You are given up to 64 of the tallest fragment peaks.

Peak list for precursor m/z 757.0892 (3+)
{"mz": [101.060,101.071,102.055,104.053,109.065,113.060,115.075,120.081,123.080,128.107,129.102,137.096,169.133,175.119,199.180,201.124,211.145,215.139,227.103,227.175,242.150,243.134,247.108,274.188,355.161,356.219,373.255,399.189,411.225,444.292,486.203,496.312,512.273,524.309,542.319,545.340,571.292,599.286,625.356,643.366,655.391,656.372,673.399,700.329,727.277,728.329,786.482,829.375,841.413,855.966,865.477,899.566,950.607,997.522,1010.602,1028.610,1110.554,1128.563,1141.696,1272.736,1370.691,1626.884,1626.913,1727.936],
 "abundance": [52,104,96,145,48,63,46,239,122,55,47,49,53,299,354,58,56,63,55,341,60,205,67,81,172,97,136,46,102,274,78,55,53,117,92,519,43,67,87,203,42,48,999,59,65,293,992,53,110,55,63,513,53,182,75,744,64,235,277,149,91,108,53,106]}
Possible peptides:
* ILESVTPEQMLEILQTAVVR, probability 0.99
Mods: none; Elemental formula: C100H173N25O32S; Theoretical neutral mass: 2268.2399 Da; Mass error: +2.6 ppm; Explained intensity: 84%; Residues whose order the peaks leave open: S4-V5, P7-Q9
Peak assignments: 673.399 [y6], 786.482 [y7], 1028.610 [y9], 545.340 [y5], 899.566 [y8], 199.180 [a2], 227.175 [b2], 175.119 [y1], 728.329 [int. PEQMLE], 1141.696 [y10], 444.292 [y4], 1128.563 [b10], 243.134 [int. LE], 643.366 [b6], 997.522 [b9], 355.161 [int. PEQ], 1272.736 [y11], 104.053 [imm(M)], 373.255 [y3], 524.309 [b5-H2O], 1626.884 [y14], 1727.936 [y15], 101.071 [imm(Q)], 356.219 [b3], 102.055 [imm(E)], 542.319 [b5], 1370.691 [b12], 625.356 [b6-H2O], 274.188 [y2], 486.203 [int. PEQM], 1010.602 [y9-H2O], 599.286 [int. PEQML], 1110.554 [b10-H2O], 215.139 [int. LE-CO], 242.150 [int. LQ], 201.124 [int. VT], 227.103 [int. PE], 855.966 [y15-NH3 2+], 656.372 [y6-NH3], 655.391 [y6-H2O]

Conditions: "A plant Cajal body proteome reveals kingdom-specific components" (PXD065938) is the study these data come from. Sample: Nicotiana benthamiana. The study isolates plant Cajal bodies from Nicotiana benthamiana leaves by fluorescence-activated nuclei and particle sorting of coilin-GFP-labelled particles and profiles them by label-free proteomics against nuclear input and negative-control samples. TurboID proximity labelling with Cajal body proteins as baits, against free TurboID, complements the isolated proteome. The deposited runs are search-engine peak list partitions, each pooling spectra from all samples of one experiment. Recorded for this sample: material: leaf nuclear fractions and isolated Cajal bodies; extract: fluorescence-activated sorted nuclei and particles, crosslink reversed; method: label-free, Orbitrap Exploris 480, top20 HCD; pooled peak list. Peptides were generated by digestion with trypsin. Where isotope peaks gave a fragment's charge, it was converted to its singly charged m/z.